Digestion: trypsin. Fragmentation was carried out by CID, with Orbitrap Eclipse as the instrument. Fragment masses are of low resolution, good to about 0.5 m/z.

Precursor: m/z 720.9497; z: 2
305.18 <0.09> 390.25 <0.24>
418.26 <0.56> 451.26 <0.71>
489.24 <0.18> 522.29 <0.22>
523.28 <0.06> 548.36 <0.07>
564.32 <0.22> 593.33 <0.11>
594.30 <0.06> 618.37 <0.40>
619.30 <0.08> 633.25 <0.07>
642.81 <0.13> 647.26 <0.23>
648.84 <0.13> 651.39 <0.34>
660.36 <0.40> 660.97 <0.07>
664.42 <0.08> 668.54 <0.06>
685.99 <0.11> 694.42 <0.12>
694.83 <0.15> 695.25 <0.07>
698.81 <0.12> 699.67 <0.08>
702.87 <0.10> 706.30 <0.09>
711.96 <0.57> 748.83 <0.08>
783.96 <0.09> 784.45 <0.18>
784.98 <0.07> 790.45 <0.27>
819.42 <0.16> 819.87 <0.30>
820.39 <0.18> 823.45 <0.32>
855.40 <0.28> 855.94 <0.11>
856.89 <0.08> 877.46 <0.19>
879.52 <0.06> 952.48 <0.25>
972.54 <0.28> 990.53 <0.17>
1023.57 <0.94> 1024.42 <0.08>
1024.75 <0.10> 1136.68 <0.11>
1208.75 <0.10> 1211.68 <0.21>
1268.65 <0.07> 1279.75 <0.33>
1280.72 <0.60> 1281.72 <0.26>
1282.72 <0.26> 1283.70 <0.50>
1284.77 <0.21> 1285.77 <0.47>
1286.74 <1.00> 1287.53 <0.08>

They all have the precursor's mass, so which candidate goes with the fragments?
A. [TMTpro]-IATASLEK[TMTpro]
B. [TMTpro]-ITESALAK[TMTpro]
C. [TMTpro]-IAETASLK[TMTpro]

It's C: [TMTpro]-IAETASLK[TMTpro]. Number of matched b and y ions: 9 for A, 7 for B and 12 for C.

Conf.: 99%
Fragment ions: a1 at 390.25, b1 at 418.26, y1 at 451.26, b2 at 489.24, y2 at 564.32, b3 at 618.37, b3 isotope at 619.30, y3-H2O at 633.25, y3 at 651.39, precursor-H2O++ at 711.96, b5 at 790.45, y5 at 823.45, b6 at 877.46, y6 at 952.48, b7-H2O at 972.54, b7 at 990.53, y7 at 1023.57, y7 isotope at 1024.42